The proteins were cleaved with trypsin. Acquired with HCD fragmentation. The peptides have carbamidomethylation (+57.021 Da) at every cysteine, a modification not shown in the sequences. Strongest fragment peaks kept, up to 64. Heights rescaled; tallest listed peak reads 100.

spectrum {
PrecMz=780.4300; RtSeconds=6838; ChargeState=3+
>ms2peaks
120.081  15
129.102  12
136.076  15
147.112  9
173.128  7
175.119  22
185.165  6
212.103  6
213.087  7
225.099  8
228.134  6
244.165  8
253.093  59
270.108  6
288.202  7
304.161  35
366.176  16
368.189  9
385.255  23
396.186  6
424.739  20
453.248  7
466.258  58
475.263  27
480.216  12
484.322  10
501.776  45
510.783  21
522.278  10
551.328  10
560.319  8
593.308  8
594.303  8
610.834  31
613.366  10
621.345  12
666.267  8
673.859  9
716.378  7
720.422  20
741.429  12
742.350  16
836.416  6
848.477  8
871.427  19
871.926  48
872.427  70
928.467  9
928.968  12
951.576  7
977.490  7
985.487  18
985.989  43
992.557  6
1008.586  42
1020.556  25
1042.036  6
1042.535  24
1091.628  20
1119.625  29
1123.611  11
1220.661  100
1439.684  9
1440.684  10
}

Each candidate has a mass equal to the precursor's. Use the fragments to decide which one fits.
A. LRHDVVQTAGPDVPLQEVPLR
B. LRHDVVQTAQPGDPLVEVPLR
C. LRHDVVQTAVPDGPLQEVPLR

Candidate C.

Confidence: firm, 99%
Fragment assignments:
175.119	y1
288.202	y2
385.255	y3
484.322	y4
613.366	y5
741.429	y6
1008.586	y9
1123.611	y10
1220.661	y11
610.834	y11++
522.278	b4
621.345	b5
848.477	b7
424.739	b7++
475.263	b8++
1020.556	b9
510.783	b9++
1119.625	b10
560.319	b10++
466.258	b8-H2O++
501.776	b9-H2O++
992.557	a9
1091.628	a10
213.087	internal-PD
225.099	internal-HD-CO
228.134	internal-VQ
253.093	internal-HD
270.108	internal-PDG